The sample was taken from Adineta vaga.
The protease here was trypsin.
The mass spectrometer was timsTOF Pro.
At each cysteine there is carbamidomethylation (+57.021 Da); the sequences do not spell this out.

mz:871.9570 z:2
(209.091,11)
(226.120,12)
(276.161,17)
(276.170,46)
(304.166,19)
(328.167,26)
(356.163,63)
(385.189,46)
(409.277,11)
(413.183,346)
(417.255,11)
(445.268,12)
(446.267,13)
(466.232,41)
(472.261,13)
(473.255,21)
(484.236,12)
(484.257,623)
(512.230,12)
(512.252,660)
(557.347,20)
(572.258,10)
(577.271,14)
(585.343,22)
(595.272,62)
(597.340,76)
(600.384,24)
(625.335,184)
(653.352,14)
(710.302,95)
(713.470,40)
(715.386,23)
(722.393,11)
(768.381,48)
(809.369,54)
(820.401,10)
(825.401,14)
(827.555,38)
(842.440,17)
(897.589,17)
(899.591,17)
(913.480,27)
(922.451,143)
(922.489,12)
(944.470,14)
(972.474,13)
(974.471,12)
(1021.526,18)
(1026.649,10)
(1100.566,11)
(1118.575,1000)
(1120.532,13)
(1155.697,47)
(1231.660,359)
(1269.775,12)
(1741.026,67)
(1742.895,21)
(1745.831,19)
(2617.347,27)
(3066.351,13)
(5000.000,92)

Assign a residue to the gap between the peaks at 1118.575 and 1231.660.
The difference is 113.085, which corresponds to leucine or isoleucine (L/I), residue mass 113.084.

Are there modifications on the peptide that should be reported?
Yes. Present: cyclisation to pyroglutamate on the N-terminus.

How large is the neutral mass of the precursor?
Taking the proton mass 1.00728 off the m/z and then multiplying by 2 gives 1741.899 Da.

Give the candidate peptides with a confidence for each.
1. (pyro)-QPFGVIPVLVDEDGFK, probability 0.99

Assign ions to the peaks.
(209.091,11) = b2
(226.120,12) = ?
(276.161,17) = ?
(276.170,46) = y2-H2O
(304.166,19) = int FGV
(328.167,26) = a3
(356.163,63) = b3
(385.189,46) = a4
(409.277,11) = ?
(413.183,346) = b4
(417.255,11) = ?
(445.268,12) = ?
(446.267,13) = ?
(466.232,41) = y4
(472.261,13) = ?
(473.255,21) = ?
(484.236,12) = ?
(484.257,623) = a5
(512.230,12) = ?
(512.252,660) = b5
(557.347,20) = ?
(572.258,10) = ?
(577.271,14) = y5-H2O
(585.343,22) = ?
(595.272,62) = y5
(597.340,76) = a6
(600.384,24) = ?
(625.335,184) = b6
(653.352,14) = int PVLVDE
(710.302,95) = y6
(713.470,40) = ?
(715.386,23) = ?
(722.393,11) = b7
(768.381,48) = ?
(809.369,54) = y7
(820.401,10) = ?
(825.401,14) = ?
(827.555,38) = ?
(842.440,17) = ?
(897.589,17) = ?
(899.591,17) = ?
(913.480,27) = ?
(922.451,143) = y8
(922.489,12) = ?
(944.470,14) = ?
(972.474,13) = ?
(974.471,12) = ?
(1021.526,18) = y9
(1026.649,10) = ?
(1100.566,11) = y10-H2O
(1118.575,1000) = y10
(1120.532,13) = ?
(1155.697,47) = ?
(1231.660,359) = y11
(1269.775,12) = ?
(1741.026,67) = ?
(1742.895,21) = p
(1745.831,19) = ?
(2617.347,27) = ?
(3066.351,13) = ?
(5000.000,92) = ?

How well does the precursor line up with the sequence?
Calculated m/z 871.9536 implies an error of +3.9 ppm.

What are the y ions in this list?
y4, y5, y6, y7, y8, y9, y10 and y11.

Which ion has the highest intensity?
The identity of the m/z 1118.575 peak is y10: the last 10 residues (PVLVDEDGFK), charge 1+.